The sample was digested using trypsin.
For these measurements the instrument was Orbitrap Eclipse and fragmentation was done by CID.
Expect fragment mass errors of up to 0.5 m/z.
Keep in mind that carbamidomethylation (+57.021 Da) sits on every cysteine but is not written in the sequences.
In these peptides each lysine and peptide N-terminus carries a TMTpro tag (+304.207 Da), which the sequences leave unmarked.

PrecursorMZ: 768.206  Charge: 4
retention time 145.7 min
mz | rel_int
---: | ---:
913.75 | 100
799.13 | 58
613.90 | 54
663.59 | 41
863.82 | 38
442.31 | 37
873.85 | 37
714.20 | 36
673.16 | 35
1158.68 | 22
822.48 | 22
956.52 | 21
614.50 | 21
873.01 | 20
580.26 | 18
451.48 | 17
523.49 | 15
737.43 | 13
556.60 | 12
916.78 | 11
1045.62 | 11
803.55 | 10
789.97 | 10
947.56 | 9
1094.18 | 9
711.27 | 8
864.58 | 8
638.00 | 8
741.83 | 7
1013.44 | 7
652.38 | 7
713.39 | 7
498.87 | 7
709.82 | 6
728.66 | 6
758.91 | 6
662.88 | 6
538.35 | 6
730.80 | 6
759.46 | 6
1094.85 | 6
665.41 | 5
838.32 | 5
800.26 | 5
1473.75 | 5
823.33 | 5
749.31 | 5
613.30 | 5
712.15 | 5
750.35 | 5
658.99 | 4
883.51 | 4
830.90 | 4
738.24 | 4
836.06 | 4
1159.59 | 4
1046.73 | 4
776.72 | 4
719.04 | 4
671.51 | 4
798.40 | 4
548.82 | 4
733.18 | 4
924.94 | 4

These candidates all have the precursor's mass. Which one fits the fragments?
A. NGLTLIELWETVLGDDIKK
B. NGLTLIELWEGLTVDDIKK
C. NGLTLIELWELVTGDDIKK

B, peptide NGLTLIELWEGLTVDDIKK. The b and y ions that match come to 17 for A, 19 for B and 17 for C.

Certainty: very strong, 99%
Ions assigned: y2(2+) at 442.31, y1 at 451.48, y3(2+) at 498.87, b7(2+) at 523.49, y4(2+) at 556.60, y5(2+) at 613.90, y6(2+) at 663.59, b9(2+) at 673.16, y7(2+) at 714.20, b10(2+) at 737.43, y9-H2O(2+) at 789.97, y9(2+) at 799.13, b5 at 803.55, b12(2+) at 822.48, y10(2+) at 863.82, b13(2+) at 873.01, b14-H2O(2+) at 913.75, b6 at 916.78, y11-H2O(2+) at 947.56, y11(2+) at 956.52, y12(2+) at 1013.44, b7 at 1045.62, b7 13C at 1046.73, b17(2+) at 1094.18, b8 at 1158.68, b8 13C at 1159.59, b10 at 1473.75